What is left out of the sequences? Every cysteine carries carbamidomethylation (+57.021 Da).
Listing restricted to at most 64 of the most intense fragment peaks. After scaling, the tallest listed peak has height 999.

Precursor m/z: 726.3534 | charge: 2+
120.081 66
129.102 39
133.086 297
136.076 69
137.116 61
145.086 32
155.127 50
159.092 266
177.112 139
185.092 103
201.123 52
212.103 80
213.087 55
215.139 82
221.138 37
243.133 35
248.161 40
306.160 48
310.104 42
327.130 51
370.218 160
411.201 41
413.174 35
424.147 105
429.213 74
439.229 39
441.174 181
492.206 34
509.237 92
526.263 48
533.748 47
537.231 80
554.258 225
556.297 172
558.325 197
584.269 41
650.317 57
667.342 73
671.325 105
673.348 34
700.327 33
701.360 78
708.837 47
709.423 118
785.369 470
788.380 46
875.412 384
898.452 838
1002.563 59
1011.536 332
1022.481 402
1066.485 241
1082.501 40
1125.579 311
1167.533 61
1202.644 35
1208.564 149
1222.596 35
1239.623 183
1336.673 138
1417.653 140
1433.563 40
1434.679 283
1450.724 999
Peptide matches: {"DPNNLLNDWSQK[Label:13C(6)15N(2)]": 0.99}
PTMs: a heavy SILAC label on K12; Calculated monoisotopic mass: 1450.6932 Da; Explained intensity: 48%; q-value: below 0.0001; Protein: 26S proteasome non-ATPase regulatory subunit 12 (PSMD12, O00232); Protein positions: 420-431; Taxon: Homo sapiens; Measured neutral mass: 1450.692 Da; Order taken from the database: S10-Q11
Identified fragments: 137.116 is y1-H2O+, 155.127 is y1+, 159.092 is imm W, 185.092 is a2+, 212.103 is internal PN, 213.087 is b2+, 310.104 is b3-NH3+, 327.130 is b3+, 370.218 is y3+, 424.147 is b4-NH3+, 439.229 is internal PNNL, 441.174 is b4+, 526.263 is a5+, 537.231 is b5-NH3+, 554.258 is b5+, 556.297 is y4+, 650.317 is b6-NH3+, 667.342 is b6+, 671.325 is y5+, 785.369 is y6+, 898.452 is y7+, 1011.536 is y8+, 1082.501 is b9+, 1125.579 is y9+, 1222.596 is y10-NH3+, 1239.623 is y10+, 1336.673 is y11+

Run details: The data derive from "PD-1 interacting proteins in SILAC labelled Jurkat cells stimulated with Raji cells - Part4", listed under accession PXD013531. Taxon: Homo sapiens. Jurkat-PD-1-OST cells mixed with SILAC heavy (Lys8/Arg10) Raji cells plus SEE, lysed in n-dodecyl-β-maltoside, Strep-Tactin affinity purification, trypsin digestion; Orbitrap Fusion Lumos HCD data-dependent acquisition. Proteolysis: trypsin. Instrument for these spectra: Orbitrap Fusion Lumos. Fragment m/z values are singly charged equivalents where a charge could be assigned, and as recorded otherwise.